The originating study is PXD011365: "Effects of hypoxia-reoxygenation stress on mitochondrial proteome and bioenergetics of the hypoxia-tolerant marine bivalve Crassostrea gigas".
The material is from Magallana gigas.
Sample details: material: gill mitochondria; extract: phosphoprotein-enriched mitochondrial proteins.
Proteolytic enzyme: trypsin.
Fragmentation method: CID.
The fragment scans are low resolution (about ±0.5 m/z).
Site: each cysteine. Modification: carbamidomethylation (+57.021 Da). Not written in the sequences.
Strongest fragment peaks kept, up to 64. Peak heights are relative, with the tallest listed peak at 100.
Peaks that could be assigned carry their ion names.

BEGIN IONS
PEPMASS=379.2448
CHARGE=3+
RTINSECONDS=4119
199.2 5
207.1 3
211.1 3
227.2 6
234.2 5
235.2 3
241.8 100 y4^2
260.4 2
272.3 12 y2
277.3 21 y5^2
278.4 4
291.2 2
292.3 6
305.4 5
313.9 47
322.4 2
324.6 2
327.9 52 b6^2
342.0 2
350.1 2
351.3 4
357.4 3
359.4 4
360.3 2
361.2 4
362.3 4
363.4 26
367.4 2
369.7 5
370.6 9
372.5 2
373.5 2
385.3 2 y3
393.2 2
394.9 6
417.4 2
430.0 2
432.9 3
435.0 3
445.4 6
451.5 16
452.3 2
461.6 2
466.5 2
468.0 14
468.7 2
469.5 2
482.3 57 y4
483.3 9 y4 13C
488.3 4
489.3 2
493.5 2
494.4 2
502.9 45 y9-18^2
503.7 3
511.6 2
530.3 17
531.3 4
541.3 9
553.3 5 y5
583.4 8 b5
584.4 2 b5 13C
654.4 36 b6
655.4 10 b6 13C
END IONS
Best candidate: IKDLLAPLPR (very high, 99%)
Chemical formula: C53H94N14O13
Calculated monoisotopic mass: 1134.7125 Da
Intensity explained: 57%
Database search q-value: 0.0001
Protein match: SLIT-ROBO Rho GTPase-activating protein 1 (CGI_10021472, K1Q0J3)
Location: 635-644
Organism: Magallana gigas